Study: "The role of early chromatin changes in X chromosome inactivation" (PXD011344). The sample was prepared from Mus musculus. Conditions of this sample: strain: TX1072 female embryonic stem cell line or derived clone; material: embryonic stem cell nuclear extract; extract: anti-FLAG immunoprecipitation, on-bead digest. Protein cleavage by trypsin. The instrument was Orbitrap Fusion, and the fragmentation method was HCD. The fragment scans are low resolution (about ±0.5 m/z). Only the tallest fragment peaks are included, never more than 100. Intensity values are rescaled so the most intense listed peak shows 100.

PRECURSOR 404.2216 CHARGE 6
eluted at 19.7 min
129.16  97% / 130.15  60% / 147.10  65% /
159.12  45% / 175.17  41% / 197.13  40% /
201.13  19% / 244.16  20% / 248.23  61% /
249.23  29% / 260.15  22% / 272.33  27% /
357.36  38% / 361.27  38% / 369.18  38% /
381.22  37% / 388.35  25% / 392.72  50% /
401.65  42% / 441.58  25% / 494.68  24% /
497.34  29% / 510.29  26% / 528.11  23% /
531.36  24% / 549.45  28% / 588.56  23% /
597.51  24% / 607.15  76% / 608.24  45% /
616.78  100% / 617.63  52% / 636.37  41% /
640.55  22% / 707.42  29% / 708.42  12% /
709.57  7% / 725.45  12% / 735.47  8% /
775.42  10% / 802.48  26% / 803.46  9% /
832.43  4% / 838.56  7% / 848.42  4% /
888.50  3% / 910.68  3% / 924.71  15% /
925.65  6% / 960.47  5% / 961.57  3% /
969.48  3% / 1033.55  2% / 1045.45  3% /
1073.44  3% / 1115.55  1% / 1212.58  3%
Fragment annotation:
mz,ion
147.10,y1
248.23,y2
361.27,y3
244.16,b2
381.22,b3
510.29,b4
775.42,b6
388.35,b6++
832.43,b7
960.47,b8
1212.58,b10
607.15,b10++
924.71,b16++
616.78,b16+++
129.16,y1-H2O
549.45,b9++ or y15+++
725.45,y7-H2O or b19+++
961.57,b8 iso1
Top candidate: SRHEHKGQHDPDRPIGVLLTK, 99%
Molecular formula: C104H170N36O31; Theoretical neutral mass: 2419.2833 Da; Precursor mass error: +1.1 ppm; Matched intensity: 41%; Bonds covered: 11 of 20; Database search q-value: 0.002